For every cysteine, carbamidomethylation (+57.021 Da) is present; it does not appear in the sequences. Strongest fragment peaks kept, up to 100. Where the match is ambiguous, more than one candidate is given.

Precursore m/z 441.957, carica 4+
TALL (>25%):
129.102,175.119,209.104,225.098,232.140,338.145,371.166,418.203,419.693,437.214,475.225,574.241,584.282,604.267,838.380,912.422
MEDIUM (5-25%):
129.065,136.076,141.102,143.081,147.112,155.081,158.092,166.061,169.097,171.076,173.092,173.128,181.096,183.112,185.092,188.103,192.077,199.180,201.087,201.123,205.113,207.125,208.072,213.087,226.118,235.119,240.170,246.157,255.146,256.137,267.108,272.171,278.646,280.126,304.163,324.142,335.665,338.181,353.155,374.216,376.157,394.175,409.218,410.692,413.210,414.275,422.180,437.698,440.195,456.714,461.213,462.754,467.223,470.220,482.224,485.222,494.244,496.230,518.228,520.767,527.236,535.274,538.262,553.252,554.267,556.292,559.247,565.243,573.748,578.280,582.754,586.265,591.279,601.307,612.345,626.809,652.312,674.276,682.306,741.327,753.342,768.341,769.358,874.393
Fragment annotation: 338.145 b3; 437.214 b4; 419.693 y8²⁺; 604.267 y6; 475.225 y5; 371.166 y7²⁺; 209.104 b2; 418.203 y4; 175.119 y1; 232.140 y2; 838.380 y8; 584.282 b5; 741.327 y7; 582.754 y11-NH3²⁺; 235.119 internal-PH; 518.228 y10-H2O²⁺; 409.218 a4; 461.213 y9-H2O²⁺; 527.236 y10²⁺; 158.092 y1-NH3; 267.108 internal-HE; 437.698 p-NH3⁴⁺; 470.220 y9²⁺; 410.692 y8-H2O²⁺; 207.125 internal-PH-CO; 181.096 y3²⁺
Assignment: AHEVFQNTPHEGGEGR [0.99]
Elemental formula: C74H109N25O26
Matched intensity: 49%
Bond coverage: 14 of 15
Source protein: Putative 26s proteasome subunit p55 (TGGT1_261210, A0A125YZG8)
Species: Toxoplasma gondii
Precursor neutral mass: 1763.799 Da
Order not shown by the fragments: A1-H2

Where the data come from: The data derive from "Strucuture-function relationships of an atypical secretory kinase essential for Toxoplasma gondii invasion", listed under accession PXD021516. Organism of origin: Toxoplasma gondii GT1. The peptides come from proteins digested with trypsin. Instrument used: Q Exactive Plus.